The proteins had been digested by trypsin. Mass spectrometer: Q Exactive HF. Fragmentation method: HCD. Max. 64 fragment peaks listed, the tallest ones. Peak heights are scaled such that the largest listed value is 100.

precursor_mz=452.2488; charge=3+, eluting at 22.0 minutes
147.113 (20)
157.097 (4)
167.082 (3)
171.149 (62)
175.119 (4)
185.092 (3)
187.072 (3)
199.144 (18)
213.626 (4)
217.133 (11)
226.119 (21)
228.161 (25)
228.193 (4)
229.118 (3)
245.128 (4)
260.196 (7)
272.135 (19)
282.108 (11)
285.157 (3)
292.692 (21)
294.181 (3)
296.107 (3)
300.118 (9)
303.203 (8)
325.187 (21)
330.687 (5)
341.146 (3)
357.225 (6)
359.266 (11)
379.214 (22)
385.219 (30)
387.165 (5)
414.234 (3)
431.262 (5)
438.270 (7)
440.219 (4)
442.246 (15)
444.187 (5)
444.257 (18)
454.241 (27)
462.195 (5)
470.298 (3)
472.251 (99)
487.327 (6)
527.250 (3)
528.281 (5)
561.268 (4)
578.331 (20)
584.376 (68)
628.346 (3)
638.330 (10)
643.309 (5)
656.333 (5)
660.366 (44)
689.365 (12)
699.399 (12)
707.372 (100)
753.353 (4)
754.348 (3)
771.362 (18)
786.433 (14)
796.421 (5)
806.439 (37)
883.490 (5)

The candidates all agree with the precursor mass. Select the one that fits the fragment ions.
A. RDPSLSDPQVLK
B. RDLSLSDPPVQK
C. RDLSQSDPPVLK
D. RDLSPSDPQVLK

D, peptide RDLSPSDPQVLK.

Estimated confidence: high, 99%
Ions assigned: b4 at 472.251, y5 at 584.376, b3 at 385.219, b4-H2O at 454.241, y5++ at 292.692, PQ internal at 226.119, PQV internal at 325.187, y1 at 147.113, b2 at 272.135, b7 at 771.362, a4 at 444.257, y8++ at 442.246, y7 at 786.433, y6 at 699.399, PSD-H2O internal at 282.108, y3 at 359.266, b6-H2O at 638.330, PSD internal at 300.118, PQVL internal at 438.270, y2 at 260.196, a3 at 357.225, y4 at 487.327, b6 at 656.333, y8 at 883.490, b7-H2O at 753.353, SP-CO internal at 157.097, y4-NH3 at 470.298, DPQ internal at 341.146, SP internal at 185.092, DL internal at 229.118, SP-H2O internal at 167.082, b5++ at 285.157